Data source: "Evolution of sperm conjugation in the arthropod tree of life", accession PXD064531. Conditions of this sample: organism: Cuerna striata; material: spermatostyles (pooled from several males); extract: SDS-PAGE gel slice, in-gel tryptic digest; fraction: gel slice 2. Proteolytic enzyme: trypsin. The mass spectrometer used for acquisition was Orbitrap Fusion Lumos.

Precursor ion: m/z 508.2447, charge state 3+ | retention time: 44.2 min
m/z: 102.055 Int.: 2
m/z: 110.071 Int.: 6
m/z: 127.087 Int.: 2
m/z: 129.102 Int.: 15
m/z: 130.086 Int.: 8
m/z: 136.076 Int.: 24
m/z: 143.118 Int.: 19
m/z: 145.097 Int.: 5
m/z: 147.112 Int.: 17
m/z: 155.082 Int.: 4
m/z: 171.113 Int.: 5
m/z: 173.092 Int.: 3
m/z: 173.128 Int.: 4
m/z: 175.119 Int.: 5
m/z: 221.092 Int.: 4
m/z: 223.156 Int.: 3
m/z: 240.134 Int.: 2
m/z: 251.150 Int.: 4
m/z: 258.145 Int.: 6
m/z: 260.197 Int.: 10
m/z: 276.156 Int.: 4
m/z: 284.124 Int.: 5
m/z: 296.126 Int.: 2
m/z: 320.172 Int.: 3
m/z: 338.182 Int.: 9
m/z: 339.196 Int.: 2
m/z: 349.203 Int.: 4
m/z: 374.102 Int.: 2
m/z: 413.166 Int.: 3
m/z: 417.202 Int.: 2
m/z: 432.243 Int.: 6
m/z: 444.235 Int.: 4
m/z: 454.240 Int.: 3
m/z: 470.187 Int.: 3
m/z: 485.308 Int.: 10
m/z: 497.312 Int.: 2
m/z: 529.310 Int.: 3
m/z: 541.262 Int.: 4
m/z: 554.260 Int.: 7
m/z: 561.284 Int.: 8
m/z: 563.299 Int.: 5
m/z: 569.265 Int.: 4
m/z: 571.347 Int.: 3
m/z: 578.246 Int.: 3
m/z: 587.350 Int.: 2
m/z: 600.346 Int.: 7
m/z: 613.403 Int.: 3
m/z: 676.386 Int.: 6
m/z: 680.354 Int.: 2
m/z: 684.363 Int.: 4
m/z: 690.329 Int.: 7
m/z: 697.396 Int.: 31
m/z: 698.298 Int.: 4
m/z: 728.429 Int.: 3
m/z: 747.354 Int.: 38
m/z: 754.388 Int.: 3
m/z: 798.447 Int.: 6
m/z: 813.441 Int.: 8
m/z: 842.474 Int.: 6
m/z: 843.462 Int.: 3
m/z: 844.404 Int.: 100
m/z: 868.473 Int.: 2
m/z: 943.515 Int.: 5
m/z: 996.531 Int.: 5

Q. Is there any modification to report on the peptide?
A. Affirmative: oxidation on M6.

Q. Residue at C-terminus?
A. Lysine, symbol K.

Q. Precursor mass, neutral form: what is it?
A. The expression (m/z − 1.00728) × 3 evaluates to 1521.712 Da.

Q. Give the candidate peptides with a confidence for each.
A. {"YGLEDM(ox)TPAERPK": "99%"}

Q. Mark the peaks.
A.
- y6, 697.40
- immonium Y, 136.08
- y1, 147.11
- y1-18, 129.10
- y1-17, 130.09
- y5, 600.35
- y7, 798.45
- y6^2, 349.20
- b2, 221.09
- PAER internal, 454.24
- y4, 529.31
- b5, 578.25
- immonium E, 102.06
Probable second peptide in the scan: GIPGEEGVEK, charge 2, m/z 507.76; its peaks: b2 171.11, y2 276.16, y4 432.24, y5 561.28, y6 690.33, y7 747.35, y8 844.40